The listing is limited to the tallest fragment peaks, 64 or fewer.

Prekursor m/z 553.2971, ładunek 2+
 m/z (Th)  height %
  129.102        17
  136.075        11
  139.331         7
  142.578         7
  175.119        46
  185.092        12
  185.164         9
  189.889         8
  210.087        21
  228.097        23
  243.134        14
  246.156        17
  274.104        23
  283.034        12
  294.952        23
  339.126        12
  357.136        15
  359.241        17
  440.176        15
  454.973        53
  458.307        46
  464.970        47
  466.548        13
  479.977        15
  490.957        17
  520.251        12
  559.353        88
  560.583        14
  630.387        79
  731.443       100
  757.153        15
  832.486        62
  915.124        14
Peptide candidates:
- DGTTTATVLAR | near certain
Modifications: none
Formula: C45H80N14O18
Precursor error: +1.9 ppm
Bond coverage: 8 of 10
From protein: 60 kDa heat shock protein, mitochondrial (HSPD1, P10809)
Precursor neutral mass: 1104.580 Da
Residues whose order the peaks leave open: D1-T3
Assigned peaks: 175.119 (y1); 246.156 (y2); 359.241 (y3); 458.307 (y4); 559.353 (y5); 630.387 (y6); 731.443 (y7); 832.486 (y8); 274.104 (b3); 357.136 (b4-H2O)

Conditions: Sample: Homo sapiens. Ion dissociation was performed by HCD.